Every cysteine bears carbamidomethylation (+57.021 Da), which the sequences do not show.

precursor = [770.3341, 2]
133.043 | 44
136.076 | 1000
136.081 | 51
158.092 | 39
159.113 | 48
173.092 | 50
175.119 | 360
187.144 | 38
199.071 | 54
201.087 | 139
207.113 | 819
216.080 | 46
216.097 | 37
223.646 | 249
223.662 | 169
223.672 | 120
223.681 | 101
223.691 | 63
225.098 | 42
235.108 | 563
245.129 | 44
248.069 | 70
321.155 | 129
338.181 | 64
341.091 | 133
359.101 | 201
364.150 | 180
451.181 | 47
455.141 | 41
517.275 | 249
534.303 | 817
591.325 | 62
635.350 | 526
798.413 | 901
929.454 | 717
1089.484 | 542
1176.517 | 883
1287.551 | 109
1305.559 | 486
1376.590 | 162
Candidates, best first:
- YAESCMYTPVYR - confident, 99%
Modifications: only the fixed ones
Mass error: +0.2 ppm
Share of listed intensity explained: 86%
Bond coverage: 10 of 11
Species: Cajanus cajan
Precursor neutral mass: 1538.654 Da
Stretches of unproven order: P9-V10
Peak assignments:
133.043: C(cam) immonium
136.076: Y immonium
158.092: y1-17
173.092: int AE-28
175.119: y1
201.087: int AE
207.113: a2
235.108: b2
248.069: int SC
321.155: y2-17
338.181: y2
364.150: b3
451.181: b4
455.141: int CMY
517.275: y4-17
534.303: y4
635.350: y5
798.413: y6
929.454: y7
1089.484: y8
1176.517: y9
1287.551: y10-18
1305.559: y10
1376.590: y11

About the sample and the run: Biological source: Cajanus cajan. Conditions of this sample: material: leaf. Proteins were digested with trypsin. Instrument used: Q Exactive HF.